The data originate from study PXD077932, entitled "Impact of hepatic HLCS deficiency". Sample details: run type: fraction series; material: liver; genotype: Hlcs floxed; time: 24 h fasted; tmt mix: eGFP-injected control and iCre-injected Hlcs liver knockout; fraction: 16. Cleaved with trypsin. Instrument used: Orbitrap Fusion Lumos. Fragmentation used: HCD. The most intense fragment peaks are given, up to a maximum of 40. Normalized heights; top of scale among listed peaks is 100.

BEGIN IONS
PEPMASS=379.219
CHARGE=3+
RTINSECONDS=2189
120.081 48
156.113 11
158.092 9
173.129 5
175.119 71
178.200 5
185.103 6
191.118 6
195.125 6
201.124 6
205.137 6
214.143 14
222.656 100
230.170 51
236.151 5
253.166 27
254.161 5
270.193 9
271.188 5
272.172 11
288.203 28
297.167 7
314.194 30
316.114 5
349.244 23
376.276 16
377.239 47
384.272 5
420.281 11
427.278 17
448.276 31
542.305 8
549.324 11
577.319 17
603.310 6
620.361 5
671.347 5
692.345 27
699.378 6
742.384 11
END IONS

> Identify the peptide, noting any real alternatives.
{"[+229.1629]-FAEDLRR": "99%"}

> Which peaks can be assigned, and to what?
175.119 [y1], 222.656 [y3 2+], 377.239 [b1], 448.276 [b2], 577.319 [b3], 692.345 [b4], 158.092 [y1-NH3], 314.194 [y2-NH3], 427.278 [y3-NH3], 214.143 [y3-NH3 2+], 542.305 [y4-NH3], 671.347 [y5-NH3], 742.384 [y6-NH3], 349.244 [a1], 420.281 [a2], 549.324 [a3], 270.193 [int LR], 316.114 [int AED], 120.081 [immonium F], 230.170 [cleaved tag]